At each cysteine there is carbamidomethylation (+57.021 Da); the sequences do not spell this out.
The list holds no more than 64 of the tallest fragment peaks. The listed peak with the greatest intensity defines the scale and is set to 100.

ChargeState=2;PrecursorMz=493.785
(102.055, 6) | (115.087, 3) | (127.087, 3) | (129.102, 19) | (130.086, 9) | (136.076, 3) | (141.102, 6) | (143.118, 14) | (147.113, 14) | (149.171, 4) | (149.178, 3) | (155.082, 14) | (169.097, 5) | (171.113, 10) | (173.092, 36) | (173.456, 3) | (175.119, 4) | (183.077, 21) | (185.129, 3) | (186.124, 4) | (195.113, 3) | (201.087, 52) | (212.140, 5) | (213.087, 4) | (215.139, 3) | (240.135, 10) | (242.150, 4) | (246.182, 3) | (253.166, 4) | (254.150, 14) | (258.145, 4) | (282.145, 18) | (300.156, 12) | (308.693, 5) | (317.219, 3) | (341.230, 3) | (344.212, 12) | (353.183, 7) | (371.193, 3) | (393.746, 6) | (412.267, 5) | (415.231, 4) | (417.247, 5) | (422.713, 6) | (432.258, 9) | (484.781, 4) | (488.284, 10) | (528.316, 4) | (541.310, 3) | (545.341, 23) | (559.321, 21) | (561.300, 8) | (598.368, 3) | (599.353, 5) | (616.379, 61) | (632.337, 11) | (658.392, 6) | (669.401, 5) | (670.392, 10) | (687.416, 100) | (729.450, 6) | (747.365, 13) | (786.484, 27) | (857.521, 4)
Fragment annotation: 147.113: y1; 432.258: y3; 545.341: y4; 616.379: y5; 308.693: y5²⁺; 687.416: y6; 344.212: y6²⁺; 786.484: y7; 393.746: y7²⁺; 857.521: y8; 201.087: b2; 300.156: b3; 371.193: b4; 129.102: y1-H2O; 130.086: y1-NH3; 258.145: y2-H2O; 415.231: y3-NH3; 528.316: y4-NH3; 598.368: y5-H2O; 599.353: y5-NH3; 669.401: y6-H2O; 670.392: y6-NH3; 183.077: b2-H2O; 282.145: b3-H2O; 353.183: b4-H2O; 102.055: a1; 173.092: a2; 484.781: precursor-H2O²⁺; 143.118: internal AV-CO; 171.113: internal AV; 185.129: internal AL; 242.150: internal AVA; 341.230: internal ALR; 412.267: internal AALR
Top hit: EAVAALREK (prob. 99%)
Modified residues: none
Formula: C42H75N13O14
Cleavages seen: 7 of 8
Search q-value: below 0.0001
Source protein: ABC transporter, permease protein (gsiC, D5RBV2)
Residues: 46-54
Residues whose order the peaks leave open: R7-E8

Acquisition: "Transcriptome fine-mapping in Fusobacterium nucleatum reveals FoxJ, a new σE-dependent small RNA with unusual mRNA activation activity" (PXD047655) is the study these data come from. The sample material stems from Fusobacterium nucleatum subsp. nucleatum ATCC 23726. Conditions of this sample: strain: ATCC 23726; material: cells; genome: NZ_CP028109.1. The sample was digested using trypsin. How were the spectra acquired? On Orbitrap Fusion, using HCD.